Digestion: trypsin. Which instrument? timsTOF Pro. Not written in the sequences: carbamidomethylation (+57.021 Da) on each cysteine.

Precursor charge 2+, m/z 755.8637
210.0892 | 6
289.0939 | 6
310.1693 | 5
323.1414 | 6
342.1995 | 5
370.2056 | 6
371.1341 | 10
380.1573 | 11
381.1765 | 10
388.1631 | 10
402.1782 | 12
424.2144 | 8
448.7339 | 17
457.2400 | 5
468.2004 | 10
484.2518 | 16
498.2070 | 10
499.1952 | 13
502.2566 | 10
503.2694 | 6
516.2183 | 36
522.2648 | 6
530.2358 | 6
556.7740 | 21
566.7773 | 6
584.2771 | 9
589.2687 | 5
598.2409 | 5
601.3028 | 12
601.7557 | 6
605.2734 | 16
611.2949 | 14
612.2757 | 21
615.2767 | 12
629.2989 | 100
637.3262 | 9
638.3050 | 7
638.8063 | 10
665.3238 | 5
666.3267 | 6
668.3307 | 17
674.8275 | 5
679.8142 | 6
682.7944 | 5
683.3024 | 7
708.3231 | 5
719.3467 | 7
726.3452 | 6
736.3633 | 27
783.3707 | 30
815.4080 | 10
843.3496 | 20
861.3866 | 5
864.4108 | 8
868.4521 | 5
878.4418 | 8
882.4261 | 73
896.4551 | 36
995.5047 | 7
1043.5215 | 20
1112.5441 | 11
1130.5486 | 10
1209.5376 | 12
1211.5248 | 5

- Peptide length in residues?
  Peptide length = 13 residues.

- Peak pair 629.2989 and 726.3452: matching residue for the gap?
  Between the peaks lies a gap of 97.0463, matching proline (P), for which the residue mass is 97.0528.

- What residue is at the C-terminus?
  Glutamine, Q.

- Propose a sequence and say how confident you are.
  QVCQLPGLFSYAQ
Confidence in the match: almost certain
Competing matches: -

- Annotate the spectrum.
  internal CQ 289.09; b3-NH3 371.13; y3 381.18; b3 388.16; internal CQL 402.18; y4 468.20; b4-H2O 498.21; b4-NH3 499.20; internal PGLFS 502.26; b4 516.22; y5-NH3 598.24; a5 601.30; b5-H2O 611.29; b5-NH3 612.28; y5 615.28; b5 629.30; internal PGLFSY 665.32; b6 726.35; b7 783.37; y8-H2O 864.41; b8-H2O 878.44; y8 882.43; b8 896.46; y9 995.50; b9 1043.52; b10-H2O 1112.54; b10 1130.55

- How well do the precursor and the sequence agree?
  From the calculated m/z, 755.8716, an error of -10.4 ppm follows.